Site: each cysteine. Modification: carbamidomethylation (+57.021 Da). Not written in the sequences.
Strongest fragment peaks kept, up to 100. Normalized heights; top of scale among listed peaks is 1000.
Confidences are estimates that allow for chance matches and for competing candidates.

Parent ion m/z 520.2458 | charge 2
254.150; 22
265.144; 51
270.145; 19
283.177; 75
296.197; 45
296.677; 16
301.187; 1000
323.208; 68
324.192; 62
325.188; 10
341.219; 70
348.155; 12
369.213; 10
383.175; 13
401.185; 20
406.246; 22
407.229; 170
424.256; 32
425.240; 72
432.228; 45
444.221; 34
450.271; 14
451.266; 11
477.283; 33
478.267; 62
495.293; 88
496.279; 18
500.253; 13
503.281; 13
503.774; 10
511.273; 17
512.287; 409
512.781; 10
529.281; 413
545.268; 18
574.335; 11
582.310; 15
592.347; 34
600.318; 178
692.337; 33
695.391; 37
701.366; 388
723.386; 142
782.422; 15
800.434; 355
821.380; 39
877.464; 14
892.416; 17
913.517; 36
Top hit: FAEFTPGDR, 0.75; another sequence or form, 0.25
Peak annotations:
348.16: b_3
444.22: y_4
545.27: y_5
692.34: y_6
821.38: y_7
892.42: y_8

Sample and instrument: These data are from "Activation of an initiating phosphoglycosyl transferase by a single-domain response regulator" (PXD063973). Taxonomy: Myxococcus xanthus DK 1622. Experimental condition: strain: DK1622 background; material: cells. Proteins were proteolysed with trypsin. Setup: Orbitrap Exploris 480, HCD.